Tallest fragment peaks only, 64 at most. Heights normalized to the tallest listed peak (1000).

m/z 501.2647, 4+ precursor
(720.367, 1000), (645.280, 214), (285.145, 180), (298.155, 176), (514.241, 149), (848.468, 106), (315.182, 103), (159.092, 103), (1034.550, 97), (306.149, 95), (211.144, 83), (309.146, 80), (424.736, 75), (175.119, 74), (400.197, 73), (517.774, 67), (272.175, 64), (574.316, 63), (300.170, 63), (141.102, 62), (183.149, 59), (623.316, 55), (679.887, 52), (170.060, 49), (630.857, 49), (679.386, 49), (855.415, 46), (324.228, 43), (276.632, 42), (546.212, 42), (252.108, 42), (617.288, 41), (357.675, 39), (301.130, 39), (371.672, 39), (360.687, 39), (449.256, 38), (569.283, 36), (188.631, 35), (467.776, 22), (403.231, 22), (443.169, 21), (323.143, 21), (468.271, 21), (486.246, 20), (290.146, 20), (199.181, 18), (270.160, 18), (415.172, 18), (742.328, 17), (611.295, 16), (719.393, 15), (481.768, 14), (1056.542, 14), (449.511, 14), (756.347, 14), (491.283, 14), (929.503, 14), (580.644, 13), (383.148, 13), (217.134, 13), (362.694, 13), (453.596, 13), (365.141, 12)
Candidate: VYHNMPLIWKPGYLDR
Probability correct: 99%
PTMs: none | Molecular formula: C95H140N24O22S | Mass error: +0.1 ppm | Matched intensity: 75% | From protein: Small ribosomal subunit protein mS27 (MRPS27, Q92552) | Species: Homo sapiens | Order taken from the database: V1-Y2, G12-Y13
Fragment ions: imm W = 159.09 | y1 = 175.12 | PL-CO internal = 183.15 | PL internal = 211.14 | HN internal = 252.11 | IW-CO internal = 272.18 | y2 = 290.15 | IW internal = 300.17 | YH internal = 301.13 | WK internal = 315.18 | b5++ = 323.14 | PLI internal = 324.23 | y6++ = 360.69 | b6++ = 371.67 | HNM internal = 383.15 | b3 = 400.20 | y3 = 403.23 | YHN internal = 415.17 | y7++ = 424.74 | a4 = 486.25 | b4 = 514.24 | y8++ = 517.77 | YHNM internal = 546.21 | b9-NH3++ = 569.28 | y9++ = 574.32 | y14+++ = 580.64 | a5 = 617.29 | y5 = 623.32 | y10++ = 630.86 | b5 = 645.28 | y11++ = 679.39 | y11++ isotope = 679.89 | y6 = 720.37 | b6 = 742.33 | y7 = 848.47 | b7 = 855.42 | y8 = 1034.55

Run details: The sample was sourced from Homo sapiens. Sample details: run type: fraction series; strain: Hep3B; material: cells; health: hepatocellular carcinoma; method: Q Exactive, data-dependent LC-MS/MS; fraction: fraction 18. Note that fragmentation was by HCD.